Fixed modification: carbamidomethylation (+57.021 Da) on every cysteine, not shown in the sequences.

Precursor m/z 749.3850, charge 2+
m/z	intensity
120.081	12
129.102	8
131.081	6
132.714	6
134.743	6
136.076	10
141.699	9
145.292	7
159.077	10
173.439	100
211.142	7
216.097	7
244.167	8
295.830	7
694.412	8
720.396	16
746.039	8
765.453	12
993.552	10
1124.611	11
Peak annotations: y6+ 694.412, y7+ +A 765.453, y9+ +EV 993.552, y10+ +M 1124.611, b2+ +SA 159.077, y1-H2O+ 129.102, a2+ 131.081, immonium F 120.081
Proposed sequence: SASQMEVASFLLSK, probability 90%
Mods: none; Backbone bonds with an ion: 5 of 13; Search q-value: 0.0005; Source protein: Cell division cycle protein 20 homolog (Cdc20, Q9JJ66); Residues: 84-97; Species: Mus musculus; Observed mass: 1496.755 Da

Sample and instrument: The sample was taken from Mus musculus. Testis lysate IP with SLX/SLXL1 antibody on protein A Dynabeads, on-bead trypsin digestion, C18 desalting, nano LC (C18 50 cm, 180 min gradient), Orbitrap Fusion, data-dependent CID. Experimental condition: material: testis lysate; treatment: SLX/SLXL1 antibody immunoprecipitation. Digestion was done with trypsin. The method of fragmentation was HCD.